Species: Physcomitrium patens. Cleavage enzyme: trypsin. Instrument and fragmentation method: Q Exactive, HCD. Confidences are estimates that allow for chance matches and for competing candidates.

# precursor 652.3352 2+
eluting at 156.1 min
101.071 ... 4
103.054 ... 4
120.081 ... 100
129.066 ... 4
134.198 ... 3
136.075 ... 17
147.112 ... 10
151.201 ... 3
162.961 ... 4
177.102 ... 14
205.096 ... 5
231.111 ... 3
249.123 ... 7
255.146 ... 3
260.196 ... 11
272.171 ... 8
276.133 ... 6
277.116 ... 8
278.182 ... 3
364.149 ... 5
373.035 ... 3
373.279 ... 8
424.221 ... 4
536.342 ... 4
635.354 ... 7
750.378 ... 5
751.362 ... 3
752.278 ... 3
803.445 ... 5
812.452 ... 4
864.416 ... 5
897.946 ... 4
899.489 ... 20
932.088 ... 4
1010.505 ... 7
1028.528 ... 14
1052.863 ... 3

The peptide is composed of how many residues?
Number of residues: 11.

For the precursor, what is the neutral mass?
Multiplying (m/z − 1.00728) by 2 gives a neutral mass of 1302.656 Da.

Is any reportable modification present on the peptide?
Modifications to report: none.

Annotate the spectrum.
m/z 147.11: y1+ +K
m/z 260.20: y2+ +L
m/z 373.28: y3+ +L
m/z 536.34: y4+ +Y
m/z 812.45: y6+ +EF
m/z 899.49: y7+ +S
m/z 1028.53: y8+ +E
m/z 129.07: b2+ +AG
m/z 276.13: b3+ +F
m/z 101.07: a2+
m/z 177.10: int. GF-CO
m/z 205.10: int. GF
m/z 249.12: int. FE-CO
m/z 277.12: int. FE
m/z 364.15: int. FES
m/z 424.22: int. FYL
m/z 120.08: imm(F)
m/z 136.08: imm(Y)

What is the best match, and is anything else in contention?
  AGFESEFYLLK (confident)

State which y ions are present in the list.
y1, y2, y3, y4, y6, y7 and y8.

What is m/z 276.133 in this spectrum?
Ion b3+ is the peak at m/z 276.133: the first 3 residues (AGF), charge 1+.

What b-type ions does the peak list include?
b2 and b3.